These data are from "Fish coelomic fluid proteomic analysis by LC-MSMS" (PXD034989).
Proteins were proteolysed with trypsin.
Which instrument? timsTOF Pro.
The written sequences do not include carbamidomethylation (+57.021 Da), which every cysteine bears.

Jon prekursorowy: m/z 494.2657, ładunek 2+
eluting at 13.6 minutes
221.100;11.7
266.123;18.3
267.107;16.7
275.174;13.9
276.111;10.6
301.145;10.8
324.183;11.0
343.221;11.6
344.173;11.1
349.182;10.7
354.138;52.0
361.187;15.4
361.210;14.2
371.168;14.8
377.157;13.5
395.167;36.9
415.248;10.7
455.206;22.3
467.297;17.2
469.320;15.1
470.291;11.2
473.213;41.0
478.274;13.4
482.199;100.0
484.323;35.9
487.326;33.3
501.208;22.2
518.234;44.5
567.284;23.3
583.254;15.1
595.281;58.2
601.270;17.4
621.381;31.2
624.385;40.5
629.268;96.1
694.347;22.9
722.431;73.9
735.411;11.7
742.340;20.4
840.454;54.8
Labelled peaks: [(354.138, "int(SEH)"), (377.157, "int(EHQ-H2O)"), (395.167, "int(EHQ)"), (470.291, "y4-NH3+"), (473.213, "a4+"), (478.274, "int(HQLV)"), (482.199, "int(SEHQ)"), (487.326, "y4+"), (501.208, "b4+"), (601.270, "a5+"), (624.385, "y5+"), (629.268, "b5+"), (735.411, "y6-H2O+"), (742.340, "b6+"), (840.454, "y7+")]
Hits: {"FSEHQLVK": "confident, 99%"}
Precursor error: -1.7 ppm
Cleavages seen: 5 of 7
Observed mass: 986.517 Da
Residues the ladder does not order: S2-E3, V7-K8